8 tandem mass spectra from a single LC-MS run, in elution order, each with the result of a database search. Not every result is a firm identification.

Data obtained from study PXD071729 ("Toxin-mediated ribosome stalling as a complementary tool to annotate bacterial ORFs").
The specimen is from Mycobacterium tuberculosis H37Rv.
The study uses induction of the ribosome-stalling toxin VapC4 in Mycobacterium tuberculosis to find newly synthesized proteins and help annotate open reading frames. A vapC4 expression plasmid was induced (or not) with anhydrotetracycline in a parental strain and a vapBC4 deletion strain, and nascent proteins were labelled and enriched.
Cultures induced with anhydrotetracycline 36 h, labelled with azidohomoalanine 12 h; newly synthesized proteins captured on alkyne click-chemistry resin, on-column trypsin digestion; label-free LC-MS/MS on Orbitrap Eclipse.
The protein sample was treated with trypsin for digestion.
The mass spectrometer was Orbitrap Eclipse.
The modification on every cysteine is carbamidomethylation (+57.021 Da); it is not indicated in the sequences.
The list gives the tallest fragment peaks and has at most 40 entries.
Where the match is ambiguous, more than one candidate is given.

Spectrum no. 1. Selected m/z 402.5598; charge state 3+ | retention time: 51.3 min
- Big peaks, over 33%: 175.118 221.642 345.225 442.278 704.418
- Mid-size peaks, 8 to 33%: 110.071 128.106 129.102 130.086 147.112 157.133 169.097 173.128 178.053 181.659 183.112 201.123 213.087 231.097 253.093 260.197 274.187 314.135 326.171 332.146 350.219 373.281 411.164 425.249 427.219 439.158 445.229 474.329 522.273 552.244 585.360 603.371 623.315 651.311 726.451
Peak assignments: y1 = 175.118 | y2 = 274.187 | y3 = 345.225 | y4 = 442.278 | y4 2+ = 221.642 | b3 = 350.219 | b6 = 651.311 | y4-NH3 = 425.249 | a6 = 623.315 | int(HN[Deamidated]GE) = 439.158 | imm(H) = 110.071
Possible sequences: {"LVHN[Deamidated]GELPAVR": "95%"}
Backbone bonds with an ion: 6 of 10
Neutral mass: 1204.658 Da

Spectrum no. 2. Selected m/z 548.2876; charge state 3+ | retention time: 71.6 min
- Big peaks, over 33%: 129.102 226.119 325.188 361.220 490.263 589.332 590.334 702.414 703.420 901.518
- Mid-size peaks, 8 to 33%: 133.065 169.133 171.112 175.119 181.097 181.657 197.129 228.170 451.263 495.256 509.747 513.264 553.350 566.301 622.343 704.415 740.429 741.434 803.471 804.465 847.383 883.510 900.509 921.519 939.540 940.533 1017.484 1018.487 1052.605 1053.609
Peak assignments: y1 = 175.119 | y7 = 847.383 | y9 = 1017.484 | y11 2+ = 622.343 | y9 M+1 = 1018.487
Possible sequences: {"SDPVLLGIDDEAKNR isolated at M+1": "60%"}
Neutral mass: 1641.841 Da (M+1 peak)

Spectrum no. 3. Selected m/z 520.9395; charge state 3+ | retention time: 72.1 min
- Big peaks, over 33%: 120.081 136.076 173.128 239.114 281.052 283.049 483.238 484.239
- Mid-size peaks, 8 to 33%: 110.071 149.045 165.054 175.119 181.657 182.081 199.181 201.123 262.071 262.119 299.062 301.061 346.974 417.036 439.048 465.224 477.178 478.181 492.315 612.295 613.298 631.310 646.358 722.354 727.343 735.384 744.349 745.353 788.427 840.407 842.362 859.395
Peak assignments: y1 = 175.119 | y6 = 646.358 | y8 = 788.427 | b2 = 201.123 | a2 = 173.128
Possible sequences: {"SIDAANVTAADLATAR isolated at M+1": "55%"}
Neutral mass: 1559.797 Da (M+1 peak)

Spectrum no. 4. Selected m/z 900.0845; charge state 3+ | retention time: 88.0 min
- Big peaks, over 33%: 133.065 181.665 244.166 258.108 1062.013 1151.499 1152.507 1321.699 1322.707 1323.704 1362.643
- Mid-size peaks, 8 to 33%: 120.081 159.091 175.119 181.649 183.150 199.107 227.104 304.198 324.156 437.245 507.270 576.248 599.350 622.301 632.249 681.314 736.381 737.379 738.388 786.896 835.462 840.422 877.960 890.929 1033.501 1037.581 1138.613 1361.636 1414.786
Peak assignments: y2 = 244.166 | y14 2+ = 840.422 | y18 2+ = 1033.501 | y19 2+ = 1062.013 | b3 = 258.108 | b6 = 632.249 | imm(W) = 159.091
Possible sequences: {"AADMWGPSSDPAWERNDPTQQIPK isolated at M+1": "60%"}
Neutral mass: 2697.232 Da (M+1 peak)

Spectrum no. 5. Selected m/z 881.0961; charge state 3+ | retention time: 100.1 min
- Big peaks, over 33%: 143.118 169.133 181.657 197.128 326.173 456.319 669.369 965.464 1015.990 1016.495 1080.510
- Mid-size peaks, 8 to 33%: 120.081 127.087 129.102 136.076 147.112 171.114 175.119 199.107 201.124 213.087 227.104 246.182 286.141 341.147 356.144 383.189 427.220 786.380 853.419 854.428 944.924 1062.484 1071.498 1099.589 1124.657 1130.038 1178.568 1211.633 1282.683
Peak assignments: y1 = 147.112 | y2 = 246.182 | y4 = 456.319 | y10 = 1211.633 | y11 = 1282.683 | y16 2+ = 965.464 | y17 2+ = 1015.990 | y18 2+ = 1080.510 | y19 2+ = 1130.038 | y20 2+ = 1178.568 | b2 = 171.114 | b3 = 286.141 | b4 = 383.189 | y1-H2O = 129.102 | y18-H2O 2+ = 1071.498 | a2 = 143.118 | int(PV-CO) = 169.133 | int(PV) = 197.128 | int(TP) = 199.107 | int(DP) = 213.087 | int(PE) = 227.104 | int(LDP) = 326.173 | int(PEE) = 356.144 | int(PVET) = 427.220 | imm(Y) = 136.076 | y17 2+ M+1 = 1016.495
Possible sequences: {"GLDPVETPEEYEAAW[Dioxidation]HSELPIVK": "80%"}
Neutral mass: 2640.266 Da

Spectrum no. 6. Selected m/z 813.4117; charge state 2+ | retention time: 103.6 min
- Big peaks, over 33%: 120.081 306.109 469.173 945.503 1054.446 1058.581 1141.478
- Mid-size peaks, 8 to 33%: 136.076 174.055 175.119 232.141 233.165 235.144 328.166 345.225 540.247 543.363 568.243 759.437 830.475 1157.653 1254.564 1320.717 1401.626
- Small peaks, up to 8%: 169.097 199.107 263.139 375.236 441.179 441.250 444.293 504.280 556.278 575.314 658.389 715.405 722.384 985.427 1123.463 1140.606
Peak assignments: y1 = 175.119 | y2 = 232.141 | y3 = 345.225 | y4 = 444.293 | y5 = 543.363 | y6 = 658.389 | y7 = 759.437 | y8 = 830.475 | y9 = 945.503 | y10 = 1058.581 | y11 = 1157.653 | y12 = 1320.717 | b2 = 306.109 | b3 = 469.173 | b4 = 568.243 | a3 = 441.179 | a4 = 540.247 | int(YV-CO) = 235.144 | int(YV) = 263.139 | imm(Y) = 136.076
Possible sequences: {"SW[Dioxidation]YVIDATDVVLGR": "90%"}
Backbone bonds with an ion: 12 of 13
Neutral mass: 1624.809 Da

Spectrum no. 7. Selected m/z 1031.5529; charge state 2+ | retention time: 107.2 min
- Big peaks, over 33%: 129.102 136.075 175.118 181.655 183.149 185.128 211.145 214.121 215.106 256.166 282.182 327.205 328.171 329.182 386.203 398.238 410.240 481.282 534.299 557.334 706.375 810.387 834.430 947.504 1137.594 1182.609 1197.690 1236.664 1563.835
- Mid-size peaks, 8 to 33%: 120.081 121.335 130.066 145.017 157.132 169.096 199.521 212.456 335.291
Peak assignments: y7 = 706.375 | y8 = 834.430 | y9 = 947.504 | y10 = 1137.594 | y11 = 1236.664 | y14 = 1563.835 | b2 = 185.128 | b3 = 256.166 | b4 = 327.205 | b5 = 398.238 | y1-H2O = 129.102 | y3-NH3 = 329.182 | b6-H2O = 481.282 | a2 = 157.132 | int(AAA) = 214.121 | int(PMV) = 328.171
Possible sequences: {"ALAAATPMVVW[Trp->Kynurenin]LQTASTQAK": "90%"}
Backbone bonds with an ion: 10 of 19
Neutral mass: 2061.091 Da

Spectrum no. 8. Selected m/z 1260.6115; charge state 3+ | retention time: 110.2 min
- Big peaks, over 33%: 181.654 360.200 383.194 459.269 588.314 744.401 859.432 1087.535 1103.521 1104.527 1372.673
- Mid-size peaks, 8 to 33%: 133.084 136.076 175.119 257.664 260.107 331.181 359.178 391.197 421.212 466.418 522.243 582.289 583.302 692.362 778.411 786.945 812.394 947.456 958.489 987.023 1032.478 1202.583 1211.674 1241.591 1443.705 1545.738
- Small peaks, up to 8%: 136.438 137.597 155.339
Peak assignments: y1 = 175.119 | y3 = 360.200 | y4 = 459.269 | y5 = 588.314 | y7 = 744.401 | y8 = 859.432 | y9 = 958.489 | y10 = 1087.535 | y11 = 1202.583 | y13 = 1372.673 | y14 = 1443.705 | b3 = 260.107 | b4 = 359.178 | b5 = 522.243 | b11 = 1032.478 | b12 = 1103.521 | y8-H2O 2+ = 421.212 | y12-H2O = 1241.591 | a4 = 331.181 | int(PGLD) = 383.194 | imm(Y) = 136.076 | b12 M+1 = 1104.527
Possible sequences: {"AMGVYPGLDGAAPVIGGECVGYVTAIGDEVDGVEVGQR isolated at M+2": "90%"}
Backbone bonds with an ion: 16 of 37
Neutral mass: 3778.813 Da (M+2 peak)